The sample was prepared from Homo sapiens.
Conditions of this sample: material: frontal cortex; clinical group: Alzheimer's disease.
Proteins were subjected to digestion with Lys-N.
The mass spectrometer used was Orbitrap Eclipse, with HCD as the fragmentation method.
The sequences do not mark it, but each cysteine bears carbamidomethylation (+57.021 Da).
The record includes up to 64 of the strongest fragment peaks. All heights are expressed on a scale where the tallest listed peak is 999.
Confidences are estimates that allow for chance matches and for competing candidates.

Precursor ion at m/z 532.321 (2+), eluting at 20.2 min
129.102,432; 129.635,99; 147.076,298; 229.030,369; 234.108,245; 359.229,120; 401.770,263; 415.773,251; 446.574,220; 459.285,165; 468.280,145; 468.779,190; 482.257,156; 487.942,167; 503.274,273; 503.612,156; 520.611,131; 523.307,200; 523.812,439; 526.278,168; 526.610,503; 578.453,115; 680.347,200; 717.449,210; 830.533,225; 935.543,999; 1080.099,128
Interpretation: KPVRVHLSQ (prob. 0.98)
Mods: none; Elemental formula: C47H82N16O12; Matched intensity: 48%; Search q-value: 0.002; Protein match: Matrin-3 (MATR3, P43243); Position in protein: 464-472; Residues whose order the peaks leave open: P2-H6
Identified fragments: 147.076 -> y1, 234.108 -> y2, 359.229 -> b6++, 415.773 -> b7++, 459.285 -> b8++, 468.280 -> y8++, 523.307 -> precursor-H2O++, 523.812 -> precursor-NH3++, 717.449 -> b6, 830.533 -> b7, 935.543 -> y8